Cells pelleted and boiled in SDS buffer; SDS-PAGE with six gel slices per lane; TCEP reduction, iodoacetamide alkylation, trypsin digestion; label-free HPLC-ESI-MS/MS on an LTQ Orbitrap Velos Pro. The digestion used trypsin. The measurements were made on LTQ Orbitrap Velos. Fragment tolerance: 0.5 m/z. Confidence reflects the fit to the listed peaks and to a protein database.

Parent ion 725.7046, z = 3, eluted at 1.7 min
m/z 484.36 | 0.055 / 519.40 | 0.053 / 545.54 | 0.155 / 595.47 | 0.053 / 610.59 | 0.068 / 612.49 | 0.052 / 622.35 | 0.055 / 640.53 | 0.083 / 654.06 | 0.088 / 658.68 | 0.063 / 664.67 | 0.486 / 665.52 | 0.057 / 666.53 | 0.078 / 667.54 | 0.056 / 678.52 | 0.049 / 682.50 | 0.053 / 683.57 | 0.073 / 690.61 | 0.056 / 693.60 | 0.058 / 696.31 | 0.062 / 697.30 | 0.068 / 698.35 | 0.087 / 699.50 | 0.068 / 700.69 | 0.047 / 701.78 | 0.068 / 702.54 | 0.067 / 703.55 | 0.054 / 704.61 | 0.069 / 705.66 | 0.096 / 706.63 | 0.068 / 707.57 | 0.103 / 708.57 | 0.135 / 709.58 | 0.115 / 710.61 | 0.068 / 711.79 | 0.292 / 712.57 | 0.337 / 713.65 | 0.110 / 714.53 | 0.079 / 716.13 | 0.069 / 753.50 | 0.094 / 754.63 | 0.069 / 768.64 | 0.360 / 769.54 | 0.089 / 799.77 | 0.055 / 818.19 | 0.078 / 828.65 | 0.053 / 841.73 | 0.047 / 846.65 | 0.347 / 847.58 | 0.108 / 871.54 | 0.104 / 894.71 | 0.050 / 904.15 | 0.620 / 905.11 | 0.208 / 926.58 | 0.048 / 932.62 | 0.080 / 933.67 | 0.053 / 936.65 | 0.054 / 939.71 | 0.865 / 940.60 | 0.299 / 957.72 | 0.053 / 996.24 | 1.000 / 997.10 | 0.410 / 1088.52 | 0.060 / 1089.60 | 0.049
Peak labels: y11++ at 683.57 | y12++ +G at 711.79 | y13++ +L at 768.64 | y14++ +V at 818.19 | y15++ +G at 846.65 | y16++ +D at 904.15 | y18++ +LA at 996.24 | y18+++ at 664.67 | b5 at 484.36 | b7 +GV at 640.53 | b8 +L at 753.50 | y17++ or b10 at 939.71
Best match: ALLADGVLGEVSLFESHFDR (confidence 90%)
PTMs: none; Precursor error: -4.0 ppm; Bonds covered: 7 of 19